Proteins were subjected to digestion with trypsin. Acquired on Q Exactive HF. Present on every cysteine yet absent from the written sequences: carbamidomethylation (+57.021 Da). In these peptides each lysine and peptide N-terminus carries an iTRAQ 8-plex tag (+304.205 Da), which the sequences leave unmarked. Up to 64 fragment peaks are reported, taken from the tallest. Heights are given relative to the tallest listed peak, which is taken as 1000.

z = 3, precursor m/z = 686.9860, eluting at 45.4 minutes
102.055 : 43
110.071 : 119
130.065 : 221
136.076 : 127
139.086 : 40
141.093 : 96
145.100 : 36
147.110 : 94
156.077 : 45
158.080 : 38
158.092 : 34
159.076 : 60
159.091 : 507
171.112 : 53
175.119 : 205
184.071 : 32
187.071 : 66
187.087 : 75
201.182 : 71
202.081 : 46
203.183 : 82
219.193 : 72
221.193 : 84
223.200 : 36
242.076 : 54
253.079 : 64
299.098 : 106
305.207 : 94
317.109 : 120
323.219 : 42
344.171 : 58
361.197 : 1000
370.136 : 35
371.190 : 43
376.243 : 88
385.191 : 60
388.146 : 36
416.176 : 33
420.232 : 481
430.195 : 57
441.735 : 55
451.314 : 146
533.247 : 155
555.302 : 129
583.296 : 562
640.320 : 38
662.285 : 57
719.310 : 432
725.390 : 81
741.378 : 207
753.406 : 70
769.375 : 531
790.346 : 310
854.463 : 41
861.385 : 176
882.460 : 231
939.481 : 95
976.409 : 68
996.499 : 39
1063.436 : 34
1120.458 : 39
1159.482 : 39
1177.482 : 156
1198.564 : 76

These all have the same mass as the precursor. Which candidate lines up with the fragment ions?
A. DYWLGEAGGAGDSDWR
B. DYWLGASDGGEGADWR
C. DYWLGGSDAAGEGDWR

Answer: C (DYWLGGSDAAGEGDWR).

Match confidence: high
Annotation: y1+ (175.119), y2+ (361.197), y4+ (533.247), y5+ (662.285), y6+ (719.310), y7+ (790.346), y8+ (861.385), y9+ (976.409), y10+ (1063.436), y11+ (1120.458), y12+ (1177.482), b1+ (420.232), b2+ (583.296), b3+ (769.375), b4+ (882.460), b5+ (939.481), b6+ (996.499), b8+ (1198.564), y1-NH3+ (158.092), y2-NH3+ (344.171), y12-H2O+ (1159.482), a2+ (555.302), a3+ (741.378), a4+ (854.463), int DA-CO (159.076), int LG (171.112), int GGS-H2O (184.071), int DA (187.071), int GGS (202.081), int GGSD (317.109), imm E (102.055), imm Y (136.076), imm W (159.091)